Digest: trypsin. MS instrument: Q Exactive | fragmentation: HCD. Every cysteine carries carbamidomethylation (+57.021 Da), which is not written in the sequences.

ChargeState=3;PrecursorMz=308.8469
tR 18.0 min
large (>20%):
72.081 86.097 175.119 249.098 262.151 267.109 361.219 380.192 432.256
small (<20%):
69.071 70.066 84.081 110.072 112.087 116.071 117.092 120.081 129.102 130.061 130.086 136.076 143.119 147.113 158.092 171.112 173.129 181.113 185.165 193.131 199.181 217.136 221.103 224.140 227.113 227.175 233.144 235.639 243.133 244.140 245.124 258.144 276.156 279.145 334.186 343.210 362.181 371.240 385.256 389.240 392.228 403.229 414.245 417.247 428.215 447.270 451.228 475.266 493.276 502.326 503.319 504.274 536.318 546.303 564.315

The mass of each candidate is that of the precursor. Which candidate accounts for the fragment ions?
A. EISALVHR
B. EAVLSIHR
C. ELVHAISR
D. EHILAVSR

D, which is EHILAVSR.

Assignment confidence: 0.99
Annotated peaks: y1 at 175.119; y2 at 262.151; y3 at 361.219; y3 2+ at 181.113; y4 at 432.256; b2 at 267.109; b3 at 380.192; b4 at 493.276; b5 at 564.315; y1-NH3 at 158.092; y2-H2O at 244.140; y2-NH3 at 245.124; y3-H2O at 343.210; y4-H2O at 414.245; y7-H2O 2+ at 389.240; b2-H2O at 249.098; b3-H2O at 362.181; b4-H2O at 475.266; b5-H2O at 546.303; a5 at 536.318; int. AV-CO at 143.119; int. AV at 171.112; int. IL-CO at 199.181; int. IL at 227.175; int. AVS at 258.144; imm. V at 72.081; imm. L/I at 86.097; imm. H at 110.072; imm. R-NH3 at 112.087